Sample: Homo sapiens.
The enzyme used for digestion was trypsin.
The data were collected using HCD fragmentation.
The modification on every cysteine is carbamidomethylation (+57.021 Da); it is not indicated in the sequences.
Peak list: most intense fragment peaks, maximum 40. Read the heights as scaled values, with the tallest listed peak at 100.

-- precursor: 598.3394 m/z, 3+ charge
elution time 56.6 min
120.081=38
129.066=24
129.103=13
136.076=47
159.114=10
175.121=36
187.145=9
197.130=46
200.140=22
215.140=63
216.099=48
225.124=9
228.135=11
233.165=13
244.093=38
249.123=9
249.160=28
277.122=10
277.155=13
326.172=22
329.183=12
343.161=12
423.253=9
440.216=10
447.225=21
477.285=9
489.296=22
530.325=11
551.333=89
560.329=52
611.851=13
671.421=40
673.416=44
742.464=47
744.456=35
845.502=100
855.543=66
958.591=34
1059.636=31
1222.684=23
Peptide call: EITNLYTITALAWKR
Match confidence: 0.99
Mods: none
Molecular formula: C83H133N21O23
Protein: Intraflagellar transport protein 172 homolog (IFT172, Q9UG01)
Protein positions: 282-296
Taxon: Homo sapiens
Measured neutral mass: 1791.996 Da
Peak labels:
136.076  imm Y
175.121  y1
200.140  int(NL-CO)
215.140  a2
216.099  int(TN)
225.124  b2-H2O
228.135  int(NL)
249.160  int(LY-CO)
277.155  int(LY)
326.172  b3-H2O
329.183  int(ITN)
423.253  y7²⁺
440.216  b4-H2O
489.296  y3
530.325  y9²⁺
560.329  y4
611.851  y10²⁺
673.416  y5
744.456  y6
845.502  y7
958.591  y8
1059.636  y9
1222.684  y10